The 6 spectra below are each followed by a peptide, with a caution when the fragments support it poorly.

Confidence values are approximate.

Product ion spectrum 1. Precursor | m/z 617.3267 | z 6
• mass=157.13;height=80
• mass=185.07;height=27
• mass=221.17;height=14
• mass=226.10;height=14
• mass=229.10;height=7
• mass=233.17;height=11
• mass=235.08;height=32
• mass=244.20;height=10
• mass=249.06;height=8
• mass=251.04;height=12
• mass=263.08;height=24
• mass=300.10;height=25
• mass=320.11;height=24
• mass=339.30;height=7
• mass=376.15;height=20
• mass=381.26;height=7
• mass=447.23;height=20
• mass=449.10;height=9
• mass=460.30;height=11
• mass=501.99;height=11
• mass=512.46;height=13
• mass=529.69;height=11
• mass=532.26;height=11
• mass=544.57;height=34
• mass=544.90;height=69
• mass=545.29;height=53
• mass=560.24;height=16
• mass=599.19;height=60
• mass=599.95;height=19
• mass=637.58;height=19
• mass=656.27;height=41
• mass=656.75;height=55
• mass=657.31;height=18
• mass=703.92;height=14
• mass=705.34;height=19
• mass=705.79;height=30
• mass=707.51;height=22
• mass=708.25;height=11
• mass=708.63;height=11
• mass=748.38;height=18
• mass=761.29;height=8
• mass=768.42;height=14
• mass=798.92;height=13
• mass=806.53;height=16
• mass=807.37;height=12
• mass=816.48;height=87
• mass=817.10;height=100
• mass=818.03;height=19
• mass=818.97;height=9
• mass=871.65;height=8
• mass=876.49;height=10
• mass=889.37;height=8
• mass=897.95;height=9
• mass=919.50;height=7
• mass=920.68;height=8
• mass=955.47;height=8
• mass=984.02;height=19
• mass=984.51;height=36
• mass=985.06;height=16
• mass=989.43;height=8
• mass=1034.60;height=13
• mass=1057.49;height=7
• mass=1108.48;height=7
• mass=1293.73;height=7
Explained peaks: 244.20 is y2+ +PK; 707.51 is y6+; 806.53 is y7+ +V; 919.50 is y8+ +I; 460.30 is y8++; 1034.60 is y9+ +D; 1293.73 is y11+ +MK; 703.92 is y12++ +I; 816.48 is y14++ +PQ; 897.95 is y15++ +Y; 955.47 is y16++ +D; 637.58 is y16+++; 984.51 is y17++ +G; 656.75 is y17+++; 1057.49 is y18++ +F; 705.79 is y18+++; 1108.48 is y19++ +T; 185.07 is b2+ +AL; 300.10 is b3+ +D; 447.23 is b4+ +F; 560.24 is b5+ +I; 226.10 is y2-H2O+; 339.30 is y3-H2O+; 157.13 is a2+; 532.26 is a5+
Candidate: ALDFILGWHLDTTTFGDYPQIMKDIVGHRLPK isolated at M+1 - 0.99

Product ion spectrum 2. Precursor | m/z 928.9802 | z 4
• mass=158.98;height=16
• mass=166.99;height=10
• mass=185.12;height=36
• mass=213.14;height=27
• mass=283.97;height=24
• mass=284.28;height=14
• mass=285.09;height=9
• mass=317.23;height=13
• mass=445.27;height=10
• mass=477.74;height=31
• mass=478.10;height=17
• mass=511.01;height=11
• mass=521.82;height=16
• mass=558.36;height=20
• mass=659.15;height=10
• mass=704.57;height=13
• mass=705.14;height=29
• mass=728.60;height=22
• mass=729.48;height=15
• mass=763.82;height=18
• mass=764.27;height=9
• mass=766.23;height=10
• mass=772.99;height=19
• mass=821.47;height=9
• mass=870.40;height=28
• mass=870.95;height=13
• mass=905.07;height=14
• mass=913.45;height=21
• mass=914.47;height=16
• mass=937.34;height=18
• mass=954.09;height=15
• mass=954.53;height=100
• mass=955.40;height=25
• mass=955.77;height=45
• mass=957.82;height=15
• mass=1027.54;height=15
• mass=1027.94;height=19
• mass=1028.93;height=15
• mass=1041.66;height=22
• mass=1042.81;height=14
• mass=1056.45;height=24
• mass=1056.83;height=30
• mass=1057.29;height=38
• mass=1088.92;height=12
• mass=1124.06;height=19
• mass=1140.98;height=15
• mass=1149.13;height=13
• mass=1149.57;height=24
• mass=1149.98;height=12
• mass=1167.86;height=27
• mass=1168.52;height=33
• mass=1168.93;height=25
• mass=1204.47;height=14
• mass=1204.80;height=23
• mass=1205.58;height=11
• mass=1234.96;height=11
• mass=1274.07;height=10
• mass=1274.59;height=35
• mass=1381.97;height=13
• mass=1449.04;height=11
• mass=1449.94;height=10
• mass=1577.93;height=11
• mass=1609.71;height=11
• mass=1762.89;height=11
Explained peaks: 317.23 is y3+ +GIK; 445.27 is y4+ +Q; 558.36 is y5+ +I; 728.60 is y7+ +GI; 954.53 is y9+ +PE; 477.74 is y9++; 1041.66 is y10+ +S; 1204.80 is y11+ +Y; 1762.89 is y16+; 1149.57 is y20++; 1609.71 is y28++; 1167.86 is y31+++ +PAD; 213.14 is b2+ +VL; 772.99 is b14++; 821.47 is b8-H2O+; 185.12 is a2+; 955.40 is y9+ 13C; 1042.81 is y10+ 13C
Candidate: VLPADPFVINHPDEH[Carbamidomethyl]LVSVEGWYSPEGIIQGIK - 0.15; VLPADPFVINH[Carbamidomethyl]PDEHLVSVEGWYSPEGIIQGIK - 0.10; VLPADPFVINHPDE[Carbamidomethyl]HLVSVEGWYSPEGIIQGIK - 0.05
The fragments leave the site open.

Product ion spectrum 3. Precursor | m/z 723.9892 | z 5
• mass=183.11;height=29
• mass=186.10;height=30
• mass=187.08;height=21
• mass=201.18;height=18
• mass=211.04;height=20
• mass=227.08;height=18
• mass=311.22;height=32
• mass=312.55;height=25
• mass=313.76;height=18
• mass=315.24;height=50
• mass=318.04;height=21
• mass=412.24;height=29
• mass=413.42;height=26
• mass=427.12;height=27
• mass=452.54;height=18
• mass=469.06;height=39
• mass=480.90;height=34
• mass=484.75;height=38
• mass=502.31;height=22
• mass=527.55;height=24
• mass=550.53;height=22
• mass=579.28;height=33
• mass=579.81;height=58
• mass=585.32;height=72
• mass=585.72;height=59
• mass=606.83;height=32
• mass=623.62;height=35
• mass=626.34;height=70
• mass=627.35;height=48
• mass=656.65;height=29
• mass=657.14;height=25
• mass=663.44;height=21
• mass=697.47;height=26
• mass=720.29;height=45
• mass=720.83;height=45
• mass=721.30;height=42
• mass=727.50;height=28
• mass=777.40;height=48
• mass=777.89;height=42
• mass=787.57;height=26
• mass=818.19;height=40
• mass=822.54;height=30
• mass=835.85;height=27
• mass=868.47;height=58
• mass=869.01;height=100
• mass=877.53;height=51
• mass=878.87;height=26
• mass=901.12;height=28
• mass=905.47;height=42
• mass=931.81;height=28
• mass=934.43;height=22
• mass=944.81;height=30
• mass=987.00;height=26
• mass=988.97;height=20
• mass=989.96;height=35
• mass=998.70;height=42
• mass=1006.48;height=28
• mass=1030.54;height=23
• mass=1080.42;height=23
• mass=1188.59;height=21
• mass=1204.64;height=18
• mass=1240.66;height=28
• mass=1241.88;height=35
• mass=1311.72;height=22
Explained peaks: -
Candidate: unassigned

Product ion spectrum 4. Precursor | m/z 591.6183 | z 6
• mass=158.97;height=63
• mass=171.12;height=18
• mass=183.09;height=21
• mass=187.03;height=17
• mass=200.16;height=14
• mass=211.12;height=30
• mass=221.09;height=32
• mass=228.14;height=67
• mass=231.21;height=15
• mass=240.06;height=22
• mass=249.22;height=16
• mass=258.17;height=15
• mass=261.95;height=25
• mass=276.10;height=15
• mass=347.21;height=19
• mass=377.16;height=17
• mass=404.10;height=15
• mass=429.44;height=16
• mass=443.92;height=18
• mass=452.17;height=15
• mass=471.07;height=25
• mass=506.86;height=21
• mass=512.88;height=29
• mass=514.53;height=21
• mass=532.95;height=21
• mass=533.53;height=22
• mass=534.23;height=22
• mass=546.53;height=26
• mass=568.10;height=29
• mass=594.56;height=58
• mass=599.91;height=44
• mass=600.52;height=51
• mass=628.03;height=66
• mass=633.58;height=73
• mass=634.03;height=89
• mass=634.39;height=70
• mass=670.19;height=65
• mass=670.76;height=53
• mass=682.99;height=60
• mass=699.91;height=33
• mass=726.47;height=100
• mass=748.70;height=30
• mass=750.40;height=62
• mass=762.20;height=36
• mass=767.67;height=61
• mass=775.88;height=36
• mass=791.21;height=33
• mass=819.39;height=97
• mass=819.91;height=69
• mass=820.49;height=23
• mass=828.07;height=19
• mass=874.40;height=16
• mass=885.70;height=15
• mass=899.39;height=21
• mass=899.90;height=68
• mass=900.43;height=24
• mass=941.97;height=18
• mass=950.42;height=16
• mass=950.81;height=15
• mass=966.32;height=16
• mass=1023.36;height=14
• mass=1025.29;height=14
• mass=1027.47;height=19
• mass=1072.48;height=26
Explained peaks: 276.10 is y2+ +EK; 377.16 is y3+ +T; 1072.48 is y9+; 726.47 is y12++ +LHE; 775.88 is y13++ +V; 899.90 is y15++ +C[Carbamidomethyl]S; 950.42 is y16++ +T; 1023.36 is y17++ +F; 682.99 is y17+++; 228.14 is b2+ +LN; 1027.47 is b8+; 699.91 is b12++; 750.40 is b13++ +T; 874.40 is b15++ +FT; 200.16 is a2+; 514.53 is b8++ or y4+; 158.97 is imm. W
Candidate: LNVQK[Carbamidomethyl]SNWEAGNTFTC[Carbamidomethyl]SVLHEGLHNHHTEK - 0.35

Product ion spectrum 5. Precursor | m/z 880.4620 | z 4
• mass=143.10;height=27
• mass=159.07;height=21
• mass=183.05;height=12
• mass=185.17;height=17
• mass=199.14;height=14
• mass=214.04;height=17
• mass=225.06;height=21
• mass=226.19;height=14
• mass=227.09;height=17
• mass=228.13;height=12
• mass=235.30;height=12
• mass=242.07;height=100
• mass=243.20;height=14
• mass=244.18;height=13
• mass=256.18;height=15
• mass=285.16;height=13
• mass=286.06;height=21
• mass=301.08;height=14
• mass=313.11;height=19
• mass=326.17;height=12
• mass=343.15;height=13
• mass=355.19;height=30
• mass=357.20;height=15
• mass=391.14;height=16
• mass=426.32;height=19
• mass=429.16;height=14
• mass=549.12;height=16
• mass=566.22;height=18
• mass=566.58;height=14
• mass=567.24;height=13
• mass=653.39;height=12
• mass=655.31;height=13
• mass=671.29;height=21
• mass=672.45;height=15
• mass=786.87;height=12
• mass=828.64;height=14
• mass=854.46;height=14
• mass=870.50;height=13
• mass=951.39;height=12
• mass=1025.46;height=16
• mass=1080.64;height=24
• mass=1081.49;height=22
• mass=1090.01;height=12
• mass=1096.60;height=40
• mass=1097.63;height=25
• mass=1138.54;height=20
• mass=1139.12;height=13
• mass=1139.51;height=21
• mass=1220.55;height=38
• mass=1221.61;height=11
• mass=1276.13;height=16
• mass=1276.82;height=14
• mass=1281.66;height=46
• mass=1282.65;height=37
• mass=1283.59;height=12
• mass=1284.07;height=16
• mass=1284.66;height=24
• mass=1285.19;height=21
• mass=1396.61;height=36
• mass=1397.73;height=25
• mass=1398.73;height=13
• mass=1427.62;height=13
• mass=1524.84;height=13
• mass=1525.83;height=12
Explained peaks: 671.29 is y6+; 870.50 is y8+ +QA; 1096.60 is y10+ +PE; 1281.66 is y12+ +GQ; 1396.61 is y13+ +N[Deamidated]; 1524.84 is y14+ +K; 951.39 is y17++ +DYV; 1025.46 is y18++ +F; 1138.54 is y20++ +VQ; 1220.55 is y21++ +Y; 1284.07 is y22++ +Q; 242.07 is b2+ +IQ; 355.19 is b3+ +L; 426.32 is b4+ +A; 1080.64 is b11+; 653.39 is y6-H2O+; 225.06 is b2-NH3+; 214.04 is a2+; 1097.63 is y10+ 13C; 1282.65 is y12+ 13C; 1397.73 is y13+ 13C; 1525.83 is y14+ 13C
Candidate: IQLAAGIDGIQYVQFDYVKN[Deamidated]GQPEQAPLRGTK - 0.80; IQLAAGIDGIQYVQFDYVKNGQ[Deamidated]PEQAPLRGTK - 0.10
The fragments leave the site open.

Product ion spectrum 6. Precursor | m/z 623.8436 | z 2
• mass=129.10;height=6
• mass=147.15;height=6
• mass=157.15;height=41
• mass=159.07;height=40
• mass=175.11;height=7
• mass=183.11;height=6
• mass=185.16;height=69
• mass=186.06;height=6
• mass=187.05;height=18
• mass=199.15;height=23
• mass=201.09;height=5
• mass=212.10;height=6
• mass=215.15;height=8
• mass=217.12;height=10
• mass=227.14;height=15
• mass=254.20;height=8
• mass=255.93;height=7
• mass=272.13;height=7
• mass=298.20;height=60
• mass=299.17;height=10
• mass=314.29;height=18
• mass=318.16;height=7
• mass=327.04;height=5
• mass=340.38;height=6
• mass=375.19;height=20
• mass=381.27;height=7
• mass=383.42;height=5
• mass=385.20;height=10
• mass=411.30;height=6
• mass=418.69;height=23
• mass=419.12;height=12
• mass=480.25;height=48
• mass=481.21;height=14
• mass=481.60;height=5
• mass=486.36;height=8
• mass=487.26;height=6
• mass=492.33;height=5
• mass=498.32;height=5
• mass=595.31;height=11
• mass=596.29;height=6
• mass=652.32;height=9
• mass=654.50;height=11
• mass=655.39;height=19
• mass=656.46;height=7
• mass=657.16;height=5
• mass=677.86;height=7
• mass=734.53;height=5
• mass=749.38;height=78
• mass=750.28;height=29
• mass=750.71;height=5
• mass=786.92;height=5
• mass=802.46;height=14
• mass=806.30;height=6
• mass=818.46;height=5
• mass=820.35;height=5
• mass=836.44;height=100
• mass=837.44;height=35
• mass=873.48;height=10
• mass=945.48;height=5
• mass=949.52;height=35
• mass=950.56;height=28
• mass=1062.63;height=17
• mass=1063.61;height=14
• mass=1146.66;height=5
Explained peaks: 175.11 is y1+ +R; 480.25 is y4+ +AAY; 595.31 is y5+ +N[Deamidated]; 652.32 is y6+ +G; 749.38 is y7+ +P; 375.19 is y7++; 836.44 is y8+ +S; 418.69 is y8++; 949.52 is y9+ +I; 1062.63 is y10+ +L; 185.16 is b2+ +AI; 298.20 is b3+ +L; 411.30 is b4+ +I; 498.32 is b5+ +S; 818.46 is y8-H2O+; 383.42 is a4+; 157.15 is a2+ or y1-H2O+; 481.21 is y4+ 13C; 596.29 is y5+ 13C; 750.28 is y7+ 13C; 837.44 is y8+ 13C; 1063.61 is y10+ 13C
Candidate: AILISPGN[Deamidated]AAYR - 0.95

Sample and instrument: The biological material was derived from Arabidopsis thaliana. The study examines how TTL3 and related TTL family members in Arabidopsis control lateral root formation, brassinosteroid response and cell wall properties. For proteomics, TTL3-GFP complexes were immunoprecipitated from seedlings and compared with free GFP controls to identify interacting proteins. The peptides come from proteins digested with trypsin. Instrument for these spectra: Orbitrap Fusion. Fragment tolerance: 0.5 m/z.